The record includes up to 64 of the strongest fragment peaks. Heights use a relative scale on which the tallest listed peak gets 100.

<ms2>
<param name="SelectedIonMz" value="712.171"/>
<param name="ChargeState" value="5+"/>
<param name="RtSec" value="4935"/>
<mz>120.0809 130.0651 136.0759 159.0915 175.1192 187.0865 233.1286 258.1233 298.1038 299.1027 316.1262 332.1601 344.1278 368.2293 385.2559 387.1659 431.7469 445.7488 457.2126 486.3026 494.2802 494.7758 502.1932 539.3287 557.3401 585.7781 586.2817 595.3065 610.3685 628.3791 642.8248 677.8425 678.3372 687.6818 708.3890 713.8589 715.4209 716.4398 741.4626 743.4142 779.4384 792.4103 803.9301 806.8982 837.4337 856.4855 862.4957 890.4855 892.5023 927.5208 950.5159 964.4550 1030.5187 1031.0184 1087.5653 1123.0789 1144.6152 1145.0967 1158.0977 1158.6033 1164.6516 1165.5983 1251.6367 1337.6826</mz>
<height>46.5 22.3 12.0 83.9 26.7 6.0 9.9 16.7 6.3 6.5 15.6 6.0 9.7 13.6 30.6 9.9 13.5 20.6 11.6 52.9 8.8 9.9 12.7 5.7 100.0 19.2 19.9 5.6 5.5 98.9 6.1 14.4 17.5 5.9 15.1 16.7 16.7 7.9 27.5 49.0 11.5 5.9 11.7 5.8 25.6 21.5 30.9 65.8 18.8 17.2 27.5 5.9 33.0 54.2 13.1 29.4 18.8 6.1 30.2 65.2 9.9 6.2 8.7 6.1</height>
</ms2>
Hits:
* VLRPGGYFPYADLRPNNEIAAWEADLAATPLR, probability 90%
PTMs: none
Backbone bonds with an ion: 13 of 31
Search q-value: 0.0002
From protein: Phthiotriol/phenolphthiotriol dimycocerosates methyltransferase (Rv2952, P9WIN3)
Protein positions: 171-202
Order not shown by the fragments: V1-Y7, Y10-E18, I19-A21, W22-E23, P30-L31
Peak assignments:
120.0809,Imm-F
136.0759,Imm-Y
159.0915,Imm-W
175.1192,y1
258.1233,AW internal
316.1262,WE internal
332.1601,PYA internal
368.2293,y3-NH3
385.2559,y3
387.1659,AWE internal
445.7488,b8^2
486.3026,y4
494.2802,b9^2
494.7758,b9^2 M+1
502.1932,WEAD internal
539.3287,y5-H2O
557.3401,y5
610.3685,y6-H2O
628.3791,y6
715.4209,a7
741.4626,y7
743.4142,b7
856.4855,y8
862.4957,a8
890.4855,b8
927.5208,y9
1030.5187,b18^2
1031.0184,b18^2 M+1
1158.0977,b21^2
1158.6033,b21^2 M+1
Looks chimeric with: EMTLLELSDFVK/2 at m/z 712.87, with y5 595.3065, y6 708.3890, y7 837.4337, y8 950.5159, y10 1164.6516

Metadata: Sampled organism(s): Mycobacterium tuberculosis TBR27. Membrane fractions pelleted, SDS-PAGE short run, in-gel trypsin digestion; nanoLC on C18 column, 150 min gradient, Q Exactive DDA, HCD. Sample details: material: inner membrane domain fraction; medium: Middlebrook 7H9 with OADC. Protease: trypsin. Instrument | Q Exactive.